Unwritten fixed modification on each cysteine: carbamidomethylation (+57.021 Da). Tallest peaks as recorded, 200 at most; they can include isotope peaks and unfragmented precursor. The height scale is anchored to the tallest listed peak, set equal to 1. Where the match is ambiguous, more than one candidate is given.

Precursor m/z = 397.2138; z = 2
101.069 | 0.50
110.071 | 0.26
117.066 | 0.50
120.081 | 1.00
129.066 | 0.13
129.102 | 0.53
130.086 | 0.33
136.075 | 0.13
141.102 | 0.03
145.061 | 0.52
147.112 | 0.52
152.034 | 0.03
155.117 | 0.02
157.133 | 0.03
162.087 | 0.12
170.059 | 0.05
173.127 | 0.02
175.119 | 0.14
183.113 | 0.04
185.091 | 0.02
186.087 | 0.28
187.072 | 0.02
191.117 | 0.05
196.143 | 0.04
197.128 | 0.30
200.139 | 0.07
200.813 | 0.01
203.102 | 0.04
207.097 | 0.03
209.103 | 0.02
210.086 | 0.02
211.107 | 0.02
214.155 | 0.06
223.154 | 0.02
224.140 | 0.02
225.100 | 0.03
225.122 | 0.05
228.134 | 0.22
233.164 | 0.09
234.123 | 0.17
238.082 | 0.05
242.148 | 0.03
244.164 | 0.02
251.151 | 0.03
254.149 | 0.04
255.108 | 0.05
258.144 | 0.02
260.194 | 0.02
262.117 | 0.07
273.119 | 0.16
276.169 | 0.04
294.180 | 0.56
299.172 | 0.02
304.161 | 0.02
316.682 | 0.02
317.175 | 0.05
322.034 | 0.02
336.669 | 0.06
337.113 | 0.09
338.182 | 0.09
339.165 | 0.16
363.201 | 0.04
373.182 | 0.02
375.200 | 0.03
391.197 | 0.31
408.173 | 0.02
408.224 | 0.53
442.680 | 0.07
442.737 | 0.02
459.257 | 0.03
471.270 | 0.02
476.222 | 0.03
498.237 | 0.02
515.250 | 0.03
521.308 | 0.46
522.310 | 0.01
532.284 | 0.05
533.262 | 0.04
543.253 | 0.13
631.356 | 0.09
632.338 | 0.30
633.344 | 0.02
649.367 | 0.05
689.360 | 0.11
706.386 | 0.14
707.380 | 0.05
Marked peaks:
mz,ion
120.081,Imm-F
294.180,y_2
408.224,y_3
129.102,y_1-H2O
145.061,b_2
147.112,y_1
117.066,a_2
521.308,y_4
130.086,y_1-NH3
391.197,y_3-NH3
632.338,y_5-NH3
186.087,int. GQ
228.134,int. IN
234.123,int. NF-CO
273.119,b_3
706.386,y_6
689.360,y_6-NH3
262.117,int. NF
200.139,int. IN-CO
214.155,int. QI-CO
255.108,b_3-H2O
649.367,y_5
276.169,y_2-H2O
242.148,int. QI
375.200,int. INF
299.172,int. GQI
633.344,y_5-NH3 isotope
522.310,y_4 isotope
Best match: SGQINFK
Confidence: 0.99
Next best: none
Mods: none
Elemental formula: C35H56N10O11
Theoretical neutral mass: 792.4130 Da
Precursor mass error: +0.1 ppm
Share of listed intensity explained: 66%
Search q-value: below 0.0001
Observed mass: 792.413 Da

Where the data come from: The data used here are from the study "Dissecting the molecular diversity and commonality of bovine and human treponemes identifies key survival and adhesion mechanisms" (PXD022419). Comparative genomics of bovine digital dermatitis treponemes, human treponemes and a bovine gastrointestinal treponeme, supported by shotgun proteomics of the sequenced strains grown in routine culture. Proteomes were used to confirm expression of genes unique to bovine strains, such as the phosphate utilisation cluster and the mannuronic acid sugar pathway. Experimental condition: material: cell pellet. The peptides come from proteins digested with trypsin. Instrument used: Q Exactive.